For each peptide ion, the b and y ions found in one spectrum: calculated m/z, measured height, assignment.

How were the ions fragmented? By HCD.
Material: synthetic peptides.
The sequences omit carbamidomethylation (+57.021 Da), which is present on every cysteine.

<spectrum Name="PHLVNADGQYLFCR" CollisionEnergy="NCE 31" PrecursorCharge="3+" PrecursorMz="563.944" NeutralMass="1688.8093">
<mzs>175.119 235.119 241.613 281.161 298.155 316.679 335.150 348.203 374.193 379.686 402.704 447.271 466.733 482.218 548.265 561.314 595.302 632.352 747.378 758.356 758.365 804.400 886.424 932.458 943.445 1095.522</mzs>
<intensities>161 313 23 49 45 32 209 122 137 54 78 160 52 999 33 153 814 138 222 785 785 130 73 293 71 87</intensities>
<assignment>"y1" "b2" "y3^2" "b5^2" "y4^2" "b6^2" "y2" "b3" "b7^2" "y5^2" "b8^2" "b4" "b9^2" "y3" "b10^2" "b5" "y4" "b6" "b7" "b13^2" "y5" "b8" "y6" "b9" "y7" "b10"</assignment>
</spectrum>

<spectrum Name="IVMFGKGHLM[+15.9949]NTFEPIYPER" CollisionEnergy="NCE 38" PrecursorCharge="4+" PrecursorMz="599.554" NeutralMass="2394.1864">
<mzs>175.119 201.111 213.160 282.642 304.162 344.200 387.711 401.214 435.736 449.230 491.269 492.278 564.278 565.796 622.818 673.341 677.362 746.876 774.414 811.397 870.465 903.457 983.549 1050.526 1130.585</mzs>
<intensities>373 60 555 42 76 126 135 829 15 13 15 10 999 24 56 123 239 31 441 47 37 32 35 15 15</intensities>
<assignment>"y1" "y3^2" "b2" "y4^2" "y2" "b3" "y6^2" "y3" "b8^2" "b12^3" "b4" "b9^2" "y4" "b10^2" "b11^2" "b12^2" "y5" "b13^2" "y6" "b14^2" "b8" "y7" "b9" "y8" "b10"</assignment>
</spectrum>

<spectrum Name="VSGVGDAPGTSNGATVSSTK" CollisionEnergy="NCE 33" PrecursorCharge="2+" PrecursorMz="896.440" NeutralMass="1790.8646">
<mzs>147.113 244.129 422.225 586.283 603.802 622.341 750.399 803.389 864.442 951.474 1109.543 1206.596 1277.633 1449.682</mzs>
<intensities>76 121 151 123 334 123 159 168 608 185 131 999 104 188</intensities>
<assignment>"y1" "b3" "y4" "b7" "y13^2" "y6" "y8" "y18^2" "y9" "y10" "y12" "y13" "y14" "y16"</assignment>
</spectrum>

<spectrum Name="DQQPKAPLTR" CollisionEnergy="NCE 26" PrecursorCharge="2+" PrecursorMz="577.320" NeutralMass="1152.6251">
<mzs>175.119 244.093 276.167 343.221 372.151 391.748 455.777 469.204 486.303 519.806 557.341 597.299 668.336 685.436 782.488 878.473 910.547 979.521</mzs>
<intensities>64 302 11 3 238 100 102 4 153 689 124 11 61 52 999 5 75 15</intensities>
<assignment>"y1" "b2" "y2" "y6^2" "b3" "y7^2" "y8^2" "b4" "y4" "y9^2" "y5" "b5" "b6" "y6" "y7" "b8" "y8" "b9"</assignment>
</spectrum>

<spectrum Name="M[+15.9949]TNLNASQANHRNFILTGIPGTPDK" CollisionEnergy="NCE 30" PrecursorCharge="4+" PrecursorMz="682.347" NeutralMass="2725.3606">
<mzs>147.113 249.090 262.140 307.661 359.193 363.133 460.240 476.217 517.262 539.251 576.946 614.314 614.641 667.330 689.364 713.043 727.398 734.839 751.057 784.420 788.752 808.373 826.766 860.449 864.915 885.468 890.479 921.457 998.552 1000.492</mzs>
<intensities>81 147 23 417 249 39 37 42 71 49 60 999 30 54 26 35 46 33 55 174 39 114 135 48 85 177 44 47 117 143</intensities>
<assignment>"y1" "b2" "y2" "y6^2" "y3" "b3" "y4" "b4" "y5" "b14^3" "b15^3" "y6" "b16^3" "b18^3" "y19^3" "y20^3" "y7" "b13^2" "y21^3" "y8" "y22^3" "b14^2" "y23^3" "y24^3" "b15^2" "y9" "y16^2" "b16^2" "y10" "b18^2"</assignment>
</spectrum>

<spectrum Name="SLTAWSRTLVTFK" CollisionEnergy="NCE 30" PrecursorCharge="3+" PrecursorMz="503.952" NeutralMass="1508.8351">
<mzs>147.113 201.123 294.181 395.229 476.285 494.297 569.324 604.843 655.367 1016.552</mzs>
<intensities>131 186 87 63 25 18 238 206 999 61</intensities>
<assignment>"y1" "b2" "y2" "y3" "y8^2" "y4" "y9^2" "y10^2" "y11^2" "b9"</assignment>
</spectrum>

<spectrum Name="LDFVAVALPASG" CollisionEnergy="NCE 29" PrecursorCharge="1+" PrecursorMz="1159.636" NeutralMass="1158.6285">
<mzs>163.071 229.118 234.108 331.161 376.187 444.245 475.255 515.282 546.292 614.351 645.361 685.388 716.398 784.456 829.482 926.535 997.572</mzs>
<intensities>8 14 9 533 154 279 151 29 531 135 403 74 999 53 235 12 6</intensities>
<assignment>"y2" "b2" "y3" "y4" "b3" "y5" "b4" "y6" "b5" "y7" "b6" "y8" "b7" "y9" "b8" "b9" "b10"</assignment>
</spectrum>

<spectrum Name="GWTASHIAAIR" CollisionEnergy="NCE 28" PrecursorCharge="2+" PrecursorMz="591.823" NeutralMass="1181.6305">
<mzs>175.119 244.108 288.203 340.714 345.156 359.240 384.230 416.193 419.748 430.277 470.272 503.225 543.361 563.312 640.284 680.420 753.368 767.452 824.405 838.489 895.442 939.537 1008.526</mzs>
<intensities>197 550 57 155 240 134 196 48 284 414 999 53 401 127 108 492 142 696 56 547 59 588 64</intensities>
<assignment>"y1" "b2" "y2" "y6^2" "b3" "y3" "y7^2" "b4" "y8^2" "y4" "y9^2" "b5" "y5" "y10^2" "b6" "y6" "b7" "y7" "b8" "y8" "b9" "y9" "b10"</assignment>
</spectrum>

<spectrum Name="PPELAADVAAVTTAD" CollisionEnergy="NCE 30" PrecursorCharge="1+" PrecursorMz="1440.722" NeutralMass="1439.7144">
<mzs>324.155 437.239 508.277 579.314 648.320 694.341 793.409 864.446 935.483 1034.552</mzs>
<intensities>197 343 382 397 120 999 503 514 601 458</intensities>
<assignment>"b3" "b4" "b5" "b6" "y7" "b7" "b8" "b9" "b10" "b11"</assignment>
</spectrum>

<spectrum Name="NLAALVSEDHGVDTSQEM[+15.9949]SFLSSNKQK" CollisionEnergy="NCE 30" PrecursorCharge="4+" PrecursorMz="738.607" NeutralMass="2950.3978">
<mzs>138.089 147.113 228.134 275.171 299.171 370.208 402.732 403.266 476.267 483.293 519.783 593.300 604.341 657.822 691.373 721.851 765.367 790.689 804.457 815.891 823.711 861.406 885.085 908.764 946.459 951.526 1019.979 1038.558 1077.492 1185.529 1235.064</mzs>
<intensities>22 199 999 62 534 212 50 52 66 49 69 100 112 72 339 54 54 156 234 84 261 212 299 445 49 167 133 184 65 246 63</intensities>
<assignment>"y2^2" "y1" "b2" "y2" "b3" "b4" "y7^2" "y3" "y8^2" "b5" "y9^2" "y10^2" "y5" "y11^2" "y6" "y12^2" "y13^2" "y21^3" "y7" "y14^2" "y22^3" "y23^3" "y24^3" "y25^3" "y26^3" "y8" "y18^2" "y9" "y19^2" "y21^2" "y22^2"</assignment>
</spectrum>

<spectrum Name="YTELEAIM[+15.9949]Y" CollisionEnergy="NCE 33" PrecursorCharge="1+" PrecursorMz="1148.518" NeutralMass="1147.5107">
<mzs>182.081 265.118 329.117 394.161 442.201 507.245 636.288 707.325 820.409</mzs>
<intensities>32 755 999 636 190 295 257 346 55</intensities>
<assignment>"y1" "b2" "y2" "b3" "y3" "b4" "b5" "b6" "b7"</assignment>
</spectrum>

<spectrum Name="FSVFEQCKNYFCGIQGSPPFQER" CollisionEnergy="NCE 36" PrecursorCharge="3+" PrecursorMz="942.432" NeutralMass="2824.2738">
<mzs>175.119 235.108 304.162 334.176 338.674 387.201 432.220 481.245 579.289 610.287 652.292 676.341 738.346 773.394 860.426 898.376 900.412 917.448 983.435 1026.471 1045.506 1140.514 1158.590 1197.538 1215.612 1303.578 1375.642 1450.646 1522.711 1685.774</mzs>
<intensities>209 184 71 98 84 268 80 21 81 42 18 398 53 999 236 41 65 873 17 23 553 67 57 20 179 60 97 25 51 27</intensities>
<assignment>"y1" "b2" "y2" "b3" "y5^2" "y6^2" "y3" "b4" "y4" "b5" "b10^2" "y5" "b6" "y6" "y7" "b7" "y15^2" "y8" "b16^2" "b8" "y9" "b9" "y10" "b20^2" "y11" "b10" "y12" "b11" "y13" "y14"</assignment>
</spectrum>

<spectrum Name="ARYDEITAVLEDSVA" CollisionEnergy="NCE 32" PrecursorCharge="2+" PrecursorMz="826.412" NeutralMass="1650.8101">
<mzs>189.123 425.209 460.727 506.236 510.261 631.325 635.278 732.377 748.362 849.410 920.447 1019.516 1132.600 1261.642 1376.669 1463.701</mzs>
<intensities>67 34 166 49 241 32 103 29 130 107 593 999 359 115 137 93</intensities>
<assignment>"y2" "b7^2" "b8^2" "b4" "b9^2" "b11^2" "b5" "y7" "b6" "b7" "b8" "b9" "b10" "b11" "b12" "b13"</assignment>
</spectrum>

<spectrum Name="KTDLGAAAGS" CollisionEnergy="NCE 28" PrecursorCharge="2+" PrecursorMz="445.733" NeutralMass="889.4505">
<mzs>106.050 163.071 230.150 234.108 293.663 305.146 329.182 345.177 364.701 376.183 393.211 433.204 458.261 515.282 546.288 586.320 657.357 728.394 785.415</mzs>
<intensities>521 628 13 119 29 73 201 38 132 13 49 43 59 44 10 364 925 999 421</intensities>
<assignment>"y1" "y2" "b2" "y3" "b6^2" "y4" "b7^2" "b3" "b8^2" "y5" "b9^2" "y6" "b4" "b5" "y7" "b6" "b7" "b8" "b9"</assignment>
</spectrum>